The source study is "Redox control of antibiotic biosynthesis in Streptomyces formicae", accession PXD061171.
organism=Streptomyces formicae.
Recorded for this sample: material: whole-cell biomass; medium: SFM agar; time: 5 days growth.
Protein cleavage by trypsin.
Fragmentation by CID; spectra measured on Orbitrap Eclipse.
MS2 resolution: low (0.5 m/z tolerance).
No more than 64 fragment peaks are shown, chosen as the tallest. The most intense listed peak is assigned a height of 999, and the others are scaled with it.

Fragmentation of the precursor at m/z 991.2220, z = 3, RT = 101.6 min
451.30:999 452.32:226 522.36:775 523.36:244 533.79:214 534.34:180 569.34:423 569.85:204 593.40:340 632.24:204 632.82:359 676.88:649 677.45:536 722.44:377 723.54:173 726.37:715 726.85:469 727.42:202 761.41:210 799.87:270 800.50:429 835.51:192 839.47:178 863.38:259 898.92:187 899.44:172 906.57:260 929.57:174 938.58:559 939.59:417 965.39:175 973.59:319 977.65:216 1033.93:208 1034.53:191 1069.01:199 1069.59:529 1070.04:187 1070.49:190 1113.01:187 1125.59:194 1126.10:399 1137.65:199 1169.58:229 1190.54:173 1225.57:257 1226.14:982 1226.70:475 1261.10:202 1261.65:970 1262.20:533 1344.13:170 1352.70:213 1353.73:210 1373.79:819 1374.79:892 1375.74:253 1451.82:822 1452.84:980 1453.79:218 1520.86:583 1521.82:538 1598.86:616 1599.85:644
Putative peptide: [TMTpro]-TQYAAVGAASGAVFPDALAALEAAK[TMTpro]
Match confidence: very high, 99%
Modifications: a TMTpro tag on the N-terminus and a TMTpro tag on K25
Molecular formula: C122[13C]14H217N29[15N]4O40
Share of listed intensity explained: 59%
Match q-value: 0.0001
Species: Streptomyces formicae
Observed mass: 2970.644 Da
Stretches of unproven order: T1-Q2, Y3-A5, G7-A9, S10-A12, P15-L18
Assigned peaks:
m/z 451.30: y1
m/z 522.36: y2
m/z 593.40: y3
m/z 722.44: y4
m/z 835.51: y5
m/z 906.57: y6
m/z 977.65: y7
m/z 1373.79: y11
m/z 1520.86: y12
m/z 761.41: y12^2+
m/z 534.34: b2
m/z 839.47: b5
m/z 938.58: b6
m/z 1137.65: b9
m/z 1352.70: b12
m/z 676.88: b12^2+
m/z 1451.82: b13
m/z 726.37: b13^2+
m/z 1598.86: b14
m/z 799.87: b14^2+
m/z 1033.93: b19^2+
m/z 1069.01: b20^2+
m/z 1126.10: b21^2+
m/z 1190.54: b22^2+
m/z 1226.14: b23^2+
m/z 1261.65: b24^2+
m/z 452.32: y1 M+1
m/z 523.36: y2 M+1
m/z 723.54: y4 M+1
m/z 939.59: b6 M+1
m/z 1353.73: b12 M+1
m/z 1521.82: y12 M+1
m/z 1599.85: b14 M+1